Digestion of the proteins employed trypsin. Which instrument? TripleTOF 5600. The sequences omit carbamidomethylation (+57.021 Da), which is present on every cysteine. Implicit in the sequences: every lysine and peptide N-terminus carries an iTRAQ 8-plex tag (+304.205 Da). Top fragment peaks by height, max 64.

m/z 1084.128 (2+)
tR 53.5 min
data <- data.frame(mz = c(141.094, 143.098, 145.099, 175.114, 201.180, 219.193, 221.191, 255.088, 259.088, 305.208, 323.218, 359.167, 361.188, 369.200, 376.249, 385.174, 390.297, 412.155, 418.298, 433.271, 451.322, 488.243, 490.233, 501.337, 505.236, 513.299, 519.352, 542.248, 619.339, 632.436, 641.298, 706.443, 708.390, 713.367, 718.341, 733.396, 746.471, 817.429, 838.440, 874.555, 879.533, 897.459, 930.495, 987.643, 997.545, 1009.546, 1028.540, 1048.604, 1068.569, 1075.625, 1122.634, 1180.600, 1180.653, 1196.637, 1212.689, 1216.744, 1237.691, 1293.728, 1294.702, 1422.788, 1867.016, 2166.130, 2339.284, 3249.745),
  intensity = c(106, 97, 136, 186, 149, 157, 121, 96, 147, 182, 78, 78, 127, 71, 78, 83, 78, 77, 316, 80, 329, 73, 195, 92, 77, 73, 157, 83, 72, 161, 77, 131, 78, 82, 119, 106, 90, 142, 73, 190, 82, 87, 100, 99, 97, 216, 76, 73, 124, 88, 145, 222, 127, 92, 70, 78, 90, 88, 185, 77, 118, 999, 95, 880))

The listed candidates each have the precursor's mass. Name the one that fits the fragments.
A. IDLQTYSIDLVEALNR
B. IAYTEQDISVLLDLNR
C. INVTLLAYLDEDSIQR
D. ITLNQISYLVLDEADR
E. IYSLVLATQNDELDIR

Which one? D, ITLNQISYLVLDEADR. Looking at matched b and y ions, we get 1 for A, 1 for B, 2 for C, 10 for D and 1 for E.

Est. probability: 0.99
Annotation: 361.19: y3, 390.30: a1, 418.30: b1, 490.23: y4, 501.34: b2-H2O, 519.35: b2, 632.44: b3, 718.34: y6, 746.47: b4, 817.43: y7, 874.56: b5, 930.50: y8, 1180.60: y10, 1237.69: b8